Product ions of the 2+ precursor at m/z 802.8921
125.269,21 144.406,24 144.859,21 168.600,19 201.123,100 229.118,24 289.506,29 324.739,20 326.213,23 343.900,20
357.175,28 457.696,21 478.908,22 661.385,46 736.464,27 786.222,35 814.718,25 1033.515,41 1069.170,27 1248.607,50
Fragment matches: y6 = 661.385 | y9 = 1033.515 | y11 = 1248.607 | b2 = 229.118 | b3 = 357.175 | a2 = 201.123
Shortlist:
1) DLQSQDEQAQTTLK - 90%
Formula: C65H109N19O28; Precursor mass error: +0.4 ppm; Cleavages seen: 4 of 13; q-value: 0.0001

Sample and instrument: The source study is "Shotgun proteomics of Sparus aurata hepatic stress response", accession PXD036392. Sample origin: Sparus aurata. Conditions of this sample: material: liver; trial: overcrowding; time: 54 days. Proteins were proteolysed with trypsin. Acquisition instrument: Q Exactive.